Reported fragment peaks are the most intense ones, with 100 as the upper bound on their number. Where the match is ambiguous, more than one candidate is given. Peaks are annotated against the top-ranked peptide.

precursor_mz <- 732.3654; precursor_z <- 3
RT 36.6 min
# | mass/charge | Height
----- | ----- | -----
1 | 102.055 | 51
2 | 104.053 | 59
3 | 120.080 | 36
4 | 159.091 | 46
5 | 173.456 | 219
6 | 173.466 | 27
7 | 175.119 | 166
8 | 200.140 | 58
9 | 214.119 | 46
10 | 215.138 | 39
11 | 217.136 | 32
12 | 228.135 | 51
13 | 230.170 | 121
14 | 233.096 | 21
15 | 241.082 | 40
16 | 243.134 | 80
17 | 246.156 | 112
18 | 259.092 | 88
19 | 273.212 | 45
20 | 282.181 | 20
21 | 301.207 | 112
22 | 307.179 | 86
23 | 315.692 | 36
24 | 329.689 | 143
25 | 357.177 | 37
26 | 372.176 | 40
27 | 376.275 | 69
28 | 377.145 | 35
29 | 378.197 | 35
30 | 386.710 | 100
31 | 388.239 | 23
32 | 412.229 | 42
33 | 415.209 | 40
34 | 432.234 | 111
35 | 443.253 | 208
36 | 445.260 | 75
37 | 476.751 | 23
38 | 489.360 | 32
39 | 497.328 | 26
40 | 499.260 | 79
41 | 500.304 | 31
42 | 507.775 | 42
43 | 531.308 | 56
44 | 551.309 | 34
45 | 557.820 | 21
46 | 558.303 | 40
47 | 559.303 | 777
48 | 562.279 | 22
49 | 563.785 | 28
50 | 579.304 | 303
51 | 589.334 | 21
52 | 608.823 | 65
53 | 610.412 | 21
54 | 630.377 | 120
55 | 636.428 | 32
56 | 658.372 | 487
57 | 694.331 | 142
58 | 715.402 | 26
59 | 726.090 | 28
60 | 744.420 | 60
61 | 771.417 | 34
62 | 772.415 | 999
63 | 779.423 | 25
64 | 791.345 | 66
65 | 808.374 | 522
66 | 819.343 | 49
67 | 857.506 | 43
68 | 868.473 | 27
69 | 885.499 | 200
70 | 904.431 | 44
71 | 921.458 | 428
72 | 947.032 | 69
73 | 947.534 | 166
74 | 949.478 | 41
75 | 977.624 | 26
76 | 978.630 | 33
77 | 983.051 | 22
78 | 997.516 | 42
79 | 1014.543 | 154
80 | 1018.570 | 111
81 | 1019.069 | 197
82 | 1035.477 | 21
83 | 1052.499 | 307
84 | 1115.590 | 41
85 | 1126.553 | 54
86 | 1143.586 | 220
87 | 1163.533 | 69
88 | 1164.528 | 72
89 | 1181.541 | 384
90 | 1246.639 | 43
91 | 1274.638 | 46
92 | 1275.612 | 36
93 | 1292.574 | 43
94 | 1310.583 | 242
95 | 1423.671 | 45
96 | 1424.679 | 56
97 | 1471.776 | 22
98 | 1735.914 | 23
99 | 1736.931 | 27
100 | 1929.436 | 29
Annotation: 175.119 [y1], 246.156 [y2], 432.234 [y3], 579.304 [y4], 694.331 [y5], 808.374 [y6], 921.458 [y7], 1052.499 [y8], 1181.541 [y9], 1310.583 [y10], 1423.671 [y11], 904.431 [y15^2+], 388.239 [b2], 445.260 [b3], 559.303 [b4], 658.372 [b5], 772.415 [b6], 885.499 [b7], 1014.543 [b8], 1143.586 [b9], 415.209 [y3-NH3], 562.279 [y4-NH3], 791.345 [y6-NH3], 1035.477 [y8-NH3], 1163.533 [y9-H2O], 1292.574 [y10-H2O], 868.473 [b7-NH3], 997.516 [b8-NH3], 1126.553 [b9-NH3], 531.308 [a4], 630.377 [a5], 744.420 [a6], 857.506 [a7], 1115.590 [a9], 200.140 [int. NL-CO], 214.119 [int. NV], 215.138 [int. LE-CO], 228.135 [int. NL], 241.082 [int. EE-H2O], 243.134 [int. LE], 259.092 [int. EE], 357.177 [int. NLE], 372.176 [int. LEE], 377.145 [int. NDF], 102.055 [imm. E], 104.053 [imm. M], 120.080 [imm. F], 159.091 [imm. W], 230.170 [tag ion], 1164.528 [y9-H2O isotope], 1424.679 [y11 isotope]
What it could be:
1. (tmt)-TGGNVNLEEMLNDFWAR, probability 99%
PTMs: a TMT 6/10/11-plex tag on the N-terminus | Formula: C93[13C]4H148N25[15N]O30S | Calculated mass: 2194.0680 Da | Share of listed intensity explained: 73% | Bond coverage: 15 of 16 | Protein: Glypican-6 (GPC6, Q9Y625) | Location: 151-167 | Protein's organism: Homo sapiens | Peptide ends: one end was not made by the enzyme | Order taken from the database: T1-G2

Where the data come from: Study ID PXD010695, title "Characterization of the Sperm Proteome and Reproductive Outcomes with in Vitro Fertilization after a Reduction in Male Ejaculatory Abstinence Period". Organism(s): Homo sapiens. Sample details: material: sperm from semen; clinical group: normal. Protease: trypsin. Instrument: Orbitrap Fusion (fragmentation by HCD).